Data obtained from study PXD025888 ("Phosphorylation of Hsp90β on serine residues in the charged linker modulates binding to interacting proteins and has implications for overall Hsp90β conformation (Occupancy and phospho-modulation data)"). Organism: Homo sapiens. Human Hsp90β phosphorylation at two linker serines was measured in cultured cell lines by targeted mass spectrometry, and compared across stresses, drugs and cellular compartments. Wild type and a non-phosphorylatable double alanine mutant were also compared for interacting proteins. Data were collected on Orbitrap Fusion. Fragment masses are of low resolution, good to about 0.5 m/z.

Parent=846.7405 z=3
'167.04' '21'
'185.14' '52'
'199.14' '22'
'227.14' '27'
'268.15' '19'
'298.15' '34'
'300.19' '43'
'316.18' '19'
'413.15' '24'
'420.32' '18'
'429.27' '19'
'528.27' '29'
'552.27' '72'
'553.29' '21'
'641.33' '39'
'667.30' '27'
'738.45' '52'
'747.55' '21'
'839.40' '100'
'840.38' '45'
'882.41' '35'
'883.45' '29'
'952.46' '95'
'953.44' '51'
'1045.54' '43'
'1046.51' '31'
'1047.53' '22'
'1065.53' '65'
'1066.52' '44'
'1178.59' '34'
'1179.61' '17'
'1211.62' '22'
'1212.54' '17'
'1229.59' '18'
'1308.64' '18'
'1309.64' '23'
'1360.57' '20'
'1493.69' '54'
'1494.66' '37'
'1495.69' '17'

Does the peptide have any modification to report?
Yes, it carries a heavy SILAC label on R22.

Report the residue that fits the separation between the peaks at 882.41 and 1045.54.
Between the peaks lies a gap of 163.13, matching tyrosine (Y), for which the residue mass is 163.06.

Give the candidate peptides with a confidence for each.
LPEADDIQYPSMLLLTADHDDR[Label:13C(6)15N(4)] (very strong, 99%)

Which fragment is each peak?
[(185.14, "y1"), (300.19, "y2"), (420.32, "y7^2"), (552.27, "y4"), (553.29, "y4 13C"), (641.33, "b6"), (667.30, "y5"), (738.45, "y6"), (747.55, "y13^2"), (839.40, "y7"), (840.38, "y7 13C"), (882.41, "b8"), (952.46, "y8"), (953.44, "y8 13C"), (1045.54, "b9"), (1046.51, "b9 13C"), (1065.53, "y9"), (1066.52, "y9 13C"), (1178.59, "y10"), (1179.61, "y10 13C"), (1211.62, "b11-18"), (1212.54, "b11-18 13C"), (1229.59, "b11"), (1309.64, "y11"), (1360.57, "b12"), (1493.69, "y13"), (1494.66, "y13 13C")]

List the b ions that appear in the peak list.
b6, b8, b9, b11 and b12.

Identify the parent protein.
Prolyl endopeptidase (PREP, P48147), residues 622 to 643.

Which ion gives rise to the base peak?
That's y7 at m/z 839.40, in other words the last 7 residues (TADHDDR), charge 1+.

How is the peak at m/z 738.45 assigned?
For m/z 738.45, the assignment is y6: the last 6 residues (ADHDDR), charge 1+.